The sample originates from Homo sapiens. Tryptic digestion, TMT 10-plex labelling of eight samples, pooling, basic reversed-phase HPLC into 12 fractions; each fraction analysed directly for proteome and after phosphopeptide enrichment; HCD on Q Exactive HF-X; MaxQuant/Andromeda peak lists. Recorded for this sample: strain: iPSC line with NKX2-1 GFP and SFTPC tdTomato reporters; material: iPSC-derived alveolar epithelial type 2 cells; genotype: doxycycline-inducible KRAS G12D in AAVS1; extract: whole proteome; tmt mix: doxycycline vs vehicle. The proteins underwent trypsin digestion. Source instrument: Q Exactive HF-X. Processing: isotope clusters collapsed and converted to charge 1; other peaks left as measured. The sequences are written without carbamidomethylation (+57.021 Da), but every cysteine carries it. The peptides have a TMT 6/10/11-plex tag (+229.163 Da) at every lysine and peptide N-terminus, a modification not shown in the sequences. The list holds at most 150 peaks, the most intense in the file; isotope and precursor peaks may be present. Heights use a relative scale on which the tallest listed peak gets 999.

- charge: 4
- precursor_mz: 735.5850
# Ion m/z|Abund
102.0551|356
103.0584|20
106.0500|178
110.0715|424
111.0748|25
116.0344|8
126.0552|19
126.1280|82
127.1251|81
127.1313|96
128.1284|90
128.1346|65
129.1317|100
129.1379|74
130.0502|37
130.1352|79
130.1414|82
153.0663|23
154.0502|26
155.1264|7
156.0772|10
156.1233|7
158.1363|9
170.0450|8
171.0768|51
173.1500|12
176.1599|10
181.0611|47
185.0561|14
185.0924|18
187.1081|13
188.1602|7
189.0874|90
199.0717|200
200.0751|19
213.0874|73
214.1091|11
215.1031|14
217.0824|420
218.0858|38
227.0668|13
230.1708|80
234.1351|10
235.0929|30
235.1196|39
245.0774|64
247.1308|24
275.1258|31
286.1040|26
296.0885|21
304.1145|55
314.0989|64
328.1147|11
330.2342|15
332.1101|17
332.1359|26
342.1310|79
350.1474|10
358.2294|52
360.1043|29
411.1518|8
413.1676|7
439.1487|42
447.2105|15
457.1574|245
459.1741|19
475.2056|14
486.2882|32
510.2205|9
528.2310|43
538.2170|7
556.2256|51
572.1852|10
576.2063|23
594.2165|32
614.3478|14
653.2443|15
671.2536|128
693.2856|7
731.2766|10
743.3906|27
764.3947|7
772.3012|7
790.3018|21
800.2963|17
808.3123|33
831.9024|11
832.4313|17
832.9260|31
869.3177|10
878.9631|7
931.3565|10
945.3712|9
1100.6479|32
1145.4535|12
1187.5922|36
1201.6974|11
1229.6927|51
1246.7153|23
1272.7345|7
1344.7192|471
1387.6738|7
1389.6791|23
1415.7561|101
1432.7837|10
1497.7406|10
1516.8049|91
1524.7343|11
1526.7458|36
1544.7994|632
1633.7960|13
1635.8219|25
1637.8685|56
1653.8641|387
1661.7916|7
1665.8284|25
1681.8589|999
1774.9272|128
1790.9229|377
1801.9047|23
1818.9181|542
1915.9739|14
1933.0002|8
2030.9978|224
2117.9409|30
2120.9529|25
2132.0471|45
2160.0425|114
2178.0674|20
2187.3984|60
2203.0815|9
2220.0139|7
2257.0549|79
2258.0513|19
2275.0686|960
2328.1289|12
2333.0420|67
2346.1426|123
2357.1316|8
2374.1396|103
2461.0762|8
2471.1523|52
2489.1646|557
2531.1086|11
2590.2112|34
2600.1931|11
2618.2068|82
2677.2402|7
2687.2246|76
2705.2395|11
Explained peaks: 106.05 (y1) | 235.09 (y2) | 358.23 (b1) | 486.29 (b2) | 614.35 (b3) | 743.39 (b4) | 1100.65 (b5) | 1229.69 (b6) | 1344.72 (b7) | 1415.76 (b8) | 1544.80 (b9) | 1681.86 (b10) | 1818.92 (b11) | 1915.97 (b12) | 2031.00 (b13) | 2160.04 (b14) | 2275.07 (b15) | 2374.14 (b16) | 2489.16 (b17) | 2618.21 (b18) | 2705.24 (b19) | 217.08 (y2-18) | 304.11 (y3-18) | 764.39 (b9-17(2+)) | 832.43 (b10-18(2+)) | 832.93 (b10-17(2+)) | 1801.90 (b11-17) | 2257.05 (b15-18) | 2471.15 (b17-18) | 2600.19 (b18-18) | 2687.22 (b19-18) | 330.23 (a1) | 1201.70 (a6) | 1516.80 (a9) | 1653.86 (a10) | 1790.92 (a11) | 2132.05 (a14) | 2346.14 (a16) | 2590.21 (a18) | 2677.24 (a19) | 185.09 (int. PD-28) | 187.11 (int. DV-28) | 213.09 (int. PD) | 215.10 (int. DV) | 227.07 (int. ED-18) | 235.12 (int. HP) | 245.08 (int. ED) | 247.13 (int. HH-28) | 275.13 (int. HH) | 314.10 (int. DES-18) | 332.11 (int. DES) | 342.13 (int. PDE) | 350.15 (int. HPD) | 360.10 (int. DED) | 457.16 (int. PDED) | 459.17 (int. DEDV) | 475.21 (int. AEHH) | 556.23 (int. PDEDV) | 671.25 (int. PDEDVD) | 102.06 (E immonium) | 110.07 (H immonium) | 230.17 (intact tag) | 126.13 (tag reporter) | 127.13 (tag reporter) | 127.13 (tag reporter) | 128.13 (tag reporter) | 128.13 (tag reporter) | 129.13 (tag reporter) | 129.14 (tag reporter) | 130.14 (tag reporter) | 130.14 (tag reporter) | 103.06 (E immonium iso1) | 111.07 (H immonium iso1) | 218.09 (y2-18 iso1) | 2258.05 (b15-18 iso1)
Best match: QQQEKEDAEHHPDEDVDESES (almost certain, 99%)
Modified residues: only the fixed ones
Elemental formula: C114[13C]8H185N31[15N]2O51
Calculated monoisotopic mass: 2938.3106 Da
Share of listed intensity explained: 85%
Bond coverage: 20 of 20
Protein match: Crooked neck-like protein 1 (CRNKL1, Q9BZJ0)
Protein positions: 828-848
Order not fixed by the main ion series: none